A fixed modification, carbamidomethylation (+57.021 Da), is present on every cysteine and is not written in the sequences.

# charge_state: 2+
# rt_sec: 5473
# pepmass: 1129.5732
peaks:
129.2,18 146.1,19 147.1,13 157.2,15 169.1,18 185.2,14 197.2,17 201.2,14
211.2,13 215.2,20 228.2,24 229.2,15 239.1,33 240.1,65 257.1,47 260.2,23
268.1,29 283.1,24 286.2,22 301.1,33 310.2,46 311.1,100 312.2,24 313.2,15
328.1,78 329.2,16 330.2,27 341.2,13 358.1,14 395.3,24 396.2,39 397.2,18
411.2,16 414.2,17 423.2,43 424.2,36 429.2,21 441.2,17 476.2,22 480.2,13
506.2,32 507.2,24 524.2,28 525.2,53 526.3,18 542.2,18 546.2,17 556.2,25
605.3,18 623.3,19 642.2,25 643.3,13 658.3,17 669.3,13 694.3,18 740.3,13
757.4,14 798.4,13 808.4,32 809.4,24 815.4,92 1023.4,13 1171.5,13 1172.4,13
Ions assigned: y_2 +LK 260.2, y_4 +TD 476.2, y_5 +F 623.3, y_6 +A 694.3, y_7 +N 808.4, y_10 +SYL 1171.5, b_2 +QQ 257.1, b_3 +A 328.1, b_4 +I 441.2, b_5 +T 542.2, y_1-H2O 129.2, y_3-NH3 358.1, y_5-H2O 605.3, b_2-H2O 239.1, b_2-NH3 240.1, b_3-H2O 310.2, b_3-NH3 311.1, b_4-H2O 423.2, b_5-H2O 524.2, b_5-NH3 525.2, b_5-NH3 isotope 526.3
Hits:
1. QQAITPVAYDSYLNAFTDLK | secure, 99%
Modified residues: none
Monoisotopic mass: 2257.1267 Da
Explained intensity: 44%
Bonds covered: 10 of 19
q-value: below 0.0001
Order taken from the database: P6-D10, S11-L13, T17-D18, L19-K20

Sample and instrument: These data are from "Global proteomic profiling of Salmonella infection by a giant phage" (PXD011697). Sampled organism(s): Salmonella phage SPN3US. Recorded for this sample: material: cells; medium: M9CA medium with glucose. Protein digestion was performed with trypsin. Instrument | Orbitrap Fusion Lumos. Expect fragment mass errors of up to 0.5 m/z.